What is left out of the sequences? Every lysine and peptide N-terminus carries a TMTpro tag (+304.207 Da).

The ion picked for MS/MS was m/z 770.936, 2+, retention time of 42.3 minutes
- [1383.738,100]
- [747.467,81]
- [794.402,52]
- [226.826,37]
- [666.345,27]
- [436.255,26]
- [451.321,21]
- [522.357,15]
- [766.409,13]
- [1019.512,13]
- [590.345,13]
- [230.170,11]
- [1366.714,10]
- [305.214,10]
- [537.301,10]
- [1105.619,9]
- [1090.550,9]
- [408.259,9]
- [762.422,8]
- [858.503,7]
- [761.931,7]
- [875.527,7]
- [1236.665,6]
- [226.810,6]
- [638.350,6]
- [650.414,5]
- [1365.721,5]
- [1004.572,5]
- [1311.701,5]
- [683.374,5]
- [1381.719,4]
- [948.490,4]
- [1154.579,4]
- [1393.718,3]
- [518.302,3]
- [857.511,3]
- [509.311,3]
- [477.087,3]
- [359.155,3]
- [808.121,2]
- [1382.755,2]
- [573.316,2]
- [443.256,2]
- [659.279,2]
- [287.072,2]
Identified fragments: y1 451.321, y2 522.357, y3 650.414, y4 747.467, y5 875.527, y6 1004.572, y7 1105.619, b1 436.255, b2 537.301, b3 666.345, b4 794.402, b6 1019.512, b7 1090.550, y5-NH3 858.503, a1 408.259, a2 509.311, a3 638.350, a4 766.409, precursor-H2O^2 761.931, precursor-NH3^2 762.422, internal-TQ[Deamidated]Q 359.155, cleaved tag 305.214
Rank 1: MTQ[Deamidated]QPQAK - confident, 99%
Formula: C54[13C]14H115N13[15N]4O20S | Calculated monoisotopic mass: 1539.8576 Da | Intensity explained: 59% | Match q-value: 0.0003 | Neutral mass: 1539.857 Da | Stretches of unproven order: none

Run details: Proteins were proteolysed with trypsin. The peptides were measured on Orbitrap Fusion Lumos.